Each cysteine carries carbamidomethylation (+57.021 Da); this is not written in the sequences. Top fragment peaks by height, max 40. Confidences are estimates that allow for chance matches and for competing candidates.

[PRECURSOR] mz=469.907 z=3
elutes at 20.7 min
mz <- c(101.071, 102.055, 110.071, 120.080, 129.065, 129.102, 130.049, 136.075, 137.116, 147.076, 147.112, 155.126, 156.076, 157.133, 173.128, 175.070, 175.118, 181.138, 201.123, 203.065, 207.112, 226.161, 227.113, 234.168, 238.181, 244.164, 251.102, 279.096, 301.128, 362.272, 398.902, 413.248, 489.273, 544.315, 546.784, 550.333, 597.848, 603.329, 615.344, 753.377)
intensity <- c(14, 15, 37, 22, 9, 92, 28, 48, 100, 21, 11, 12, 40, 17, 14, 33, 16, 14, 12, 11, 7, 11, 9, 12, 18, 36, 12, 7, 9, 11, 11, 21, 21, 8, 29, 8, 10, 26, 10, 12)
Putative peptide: DSLDYAKKNEPK
Certainty: secure, 99%
Modified residues: none | Theoretical neutral mass: 1406.7042 Da | Protein match: Small ribosomal subunit protein eS24 (RPS24, P62847) | Protein's organism: Homo sapiens | Observed mass: 1406.699 Da | Order not shown by the fragments: D1-S2, Y5-K7, K8-E10
Annotation: 102.055: Imm-E, 129.102: y1-H2O, 136.075: Imm-Y, 147.112: y1, 175.070: a2, 203.065: b2, 244.164: y2, 489.273: y8²⁺, 546.784: y9²⁺, 603.329: y10²⁺, 615.344: y5

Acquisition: The sample is from Homo sapiens. Fragmentation was done with HCD.